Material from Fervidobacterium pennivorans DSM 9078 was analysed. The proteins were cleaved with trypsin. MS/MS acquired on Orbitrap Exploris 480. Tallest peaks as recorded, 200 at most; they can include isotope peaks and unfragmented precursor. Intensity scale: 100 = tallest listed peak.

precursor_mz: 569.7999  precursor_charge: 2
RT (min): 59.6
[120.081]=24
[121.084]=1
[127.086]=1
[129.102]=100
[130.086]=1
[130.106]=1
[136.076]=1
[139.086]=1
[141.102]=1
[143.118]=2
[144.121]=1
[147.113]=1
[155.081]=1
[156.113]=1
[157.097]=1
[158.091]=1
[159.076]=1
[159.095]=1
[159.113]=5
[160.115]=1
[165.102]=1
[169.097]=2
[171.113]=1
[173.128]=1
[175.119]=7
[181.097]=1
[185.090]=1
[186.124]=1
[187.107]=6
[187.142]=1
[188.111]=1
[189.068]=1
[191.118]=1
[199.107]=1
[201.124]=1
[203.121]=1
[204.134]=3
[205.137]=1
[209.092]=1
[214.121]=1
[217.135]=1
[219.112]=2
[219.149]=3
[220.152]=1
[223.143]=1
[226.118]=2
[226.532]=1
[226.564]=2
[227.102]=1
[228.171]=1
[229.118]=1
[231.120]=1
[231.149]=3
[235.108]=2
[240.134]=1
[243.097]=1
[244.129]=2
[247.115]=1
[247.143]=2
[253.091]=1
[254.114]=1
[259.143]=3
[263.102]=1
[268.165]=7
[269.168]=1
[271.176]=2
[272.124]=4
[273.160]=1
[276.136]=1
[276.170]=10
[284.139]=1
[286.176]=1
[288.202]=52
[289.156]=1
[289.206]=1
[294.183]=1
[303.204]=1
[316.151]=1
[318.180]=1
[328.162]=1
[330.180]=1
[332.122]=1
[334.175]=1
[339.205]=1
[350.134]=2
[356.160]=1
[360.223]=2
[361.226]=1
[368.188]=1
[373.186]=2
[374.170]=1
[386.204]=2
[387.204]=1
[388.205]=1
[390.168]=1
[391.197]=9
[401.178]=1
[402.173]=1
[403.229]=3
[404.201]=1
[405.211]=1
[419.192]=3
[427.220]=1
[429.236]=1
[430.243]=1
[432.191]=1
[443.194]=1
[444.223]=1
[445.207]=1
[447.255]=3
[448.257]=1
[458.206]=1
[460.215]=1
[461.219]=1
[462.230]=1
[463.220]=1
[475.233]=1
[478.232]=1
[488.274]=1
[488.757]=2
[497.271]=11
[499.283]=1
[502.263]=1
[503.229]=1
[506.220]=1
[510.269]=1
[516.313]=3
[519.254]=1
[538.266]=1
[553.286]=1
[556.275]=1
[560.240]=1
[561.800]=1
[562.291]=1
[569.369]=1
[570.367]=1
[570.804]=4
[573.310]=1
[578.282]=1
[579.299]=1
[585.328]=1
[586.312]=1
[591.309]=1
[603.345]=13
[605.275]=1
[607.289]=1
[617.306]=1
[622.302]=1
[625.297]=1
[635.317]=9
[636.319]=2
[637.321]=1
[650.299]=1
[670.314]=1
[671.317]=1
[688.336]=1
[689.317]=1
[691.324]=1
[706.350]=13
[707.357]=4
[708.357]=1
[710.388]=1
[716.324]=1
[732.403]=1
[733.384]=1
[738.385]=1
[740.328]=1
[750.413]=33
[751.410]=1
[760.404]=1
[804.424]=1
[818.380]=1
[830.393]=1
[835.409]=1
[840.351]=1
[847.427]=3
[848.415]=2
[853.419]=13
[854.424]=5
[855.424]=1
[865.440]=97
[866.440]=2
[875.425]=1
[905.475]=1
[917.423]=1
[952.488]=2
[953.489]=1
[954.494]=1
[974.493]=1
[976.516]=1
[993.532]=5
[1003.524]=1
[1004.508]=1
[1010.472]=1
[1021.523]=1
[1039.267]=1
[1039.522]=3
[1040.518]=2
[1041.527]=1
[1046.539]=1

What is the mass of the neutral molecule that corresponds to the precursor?
Neutral mass: 1137.585 Da; formula: (m/z − 1.00728) × 2.

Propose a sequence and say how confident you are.
VSVFAGMSGVGK
Confidence: 0.99

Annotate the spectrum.
* 120.081 = imm(F)
* 121.084 = imm(F) isotope
* 129.102 = y(1)-H2O+
* 130.086 = y(1)-NH3+
* 130.106 = y(1)-H2O+ isotope
* 147.113 = y(1)+
* 159.113 = a(2)+
* 160.115 = a(2)+ isotope
* 169.097 = b(2)-H2O+
* 186.124 = y(2)-H2O+
* 187.107 = b(2)+
* 188.111 = b(2)+ isotope
* 204.134 = y(2)+
* 205.137 = y(2)+ isotope
* 268.165 = b(3)-H2O+
* 269.168 = b(3)-H2O+ isotope
* 286.176 = b(3)+
* 303.204 = y(3)+
* 360.223 = y(4)+
* 361.226 = y(4)+ isotope
* 427.220 = y(9)++
* 447.255 = y(5)+
* 448.257 = y(5)+ isotope
* 617.306 = y(7)-H2O+
* 635.317 = y(7)+
* 636.319 = y(7)+ isotope
* 637.321 = y(7)+ 2nd isotope
* 688.336 = y(8)-H2O+
* 706.350 = y(8)+
* 707.357 = y(8)+ isotope
* 708.357 = y(8)+ 2nd isotope
* 818.380 = b(9)-H2O+
* 835.409 = y(9)-H2O+
* 853.419 = y(9)+
* 854.424 = y(9)+ isotope
* 855.424 = y(9)+ 2nd isotope
* 952.488 = y(10)+
* 953.489 = y(10)+ isotope
* 954.494 = y(10)+ 2nd isotope
* 1039.522 = y(11)+
* 1040.518 = y(11)+ isotope
* 1041.527 = y(11)+ 2nd isotope

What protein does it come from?
Small ribosomal subunit biogenesis GTPase RsgA (rsgA, H9UEP7), residues 163 to 174.